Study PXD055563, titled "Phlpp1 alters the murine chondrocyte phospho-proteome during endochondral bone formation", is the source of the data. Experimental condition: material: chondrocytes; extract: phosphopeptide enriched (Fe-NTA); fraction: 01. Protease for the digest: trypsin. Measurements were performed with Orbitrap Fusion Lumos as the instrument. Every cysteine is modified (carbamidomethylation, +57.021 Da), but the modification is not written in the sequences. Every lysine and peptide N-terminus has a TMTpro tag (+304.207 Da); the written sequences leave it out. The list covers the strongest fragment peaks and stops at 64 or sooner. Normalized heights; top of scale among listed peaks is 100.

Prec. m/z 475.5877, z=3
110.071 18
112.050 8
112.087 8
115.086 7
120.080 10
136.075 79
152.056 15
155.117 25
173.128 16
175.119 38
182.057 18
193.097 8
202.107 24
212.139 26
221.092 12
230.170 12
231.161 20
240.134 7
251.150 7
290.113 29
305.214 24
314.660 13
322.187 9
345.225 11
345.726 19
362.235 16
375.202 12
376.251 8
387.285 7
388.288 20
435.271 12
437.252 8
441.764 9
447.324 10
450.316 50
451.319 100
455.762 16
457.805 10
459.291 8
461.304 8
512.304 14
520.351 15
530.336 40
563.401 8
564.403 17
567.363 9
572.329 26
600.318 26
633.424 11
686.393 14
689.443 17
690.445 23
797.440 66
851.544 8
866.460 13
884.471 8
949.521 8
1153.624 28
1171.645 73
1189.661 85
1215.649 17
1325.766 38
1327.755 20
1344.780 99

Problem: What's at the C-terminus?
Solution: Arginine, i.e. R.

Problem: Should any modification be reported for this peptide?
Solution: Yes. Modification(s): phosphorylation on S2.

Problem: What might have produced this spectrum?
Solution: RS(+79.97)PQHLFR
Probability: 99%

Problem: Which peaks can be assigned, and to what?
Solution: y1 175.119, y2 322.187, y3 435.271, y4 572.329, y6 797.440, b1++ 231.161, b2++ 314.660, y7-H3PO4 866.460, b2-H3PO4 530.336, a2 600.318, imm. H 110.071, imm. R-NH3 112.087, imm. F 120.080, intact tag 305.214

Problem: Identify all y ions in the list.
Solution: y1, y2, y3, y4 and y6.

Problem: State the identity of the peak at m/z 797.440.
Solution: That peak, m/z 797.440, is y6: the last 6 residues (PQHLFR), charge 1+.

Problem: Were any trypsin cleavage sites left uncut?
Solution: Number missed: 1, directly after R1.

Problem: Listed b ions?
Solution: b1 and b2.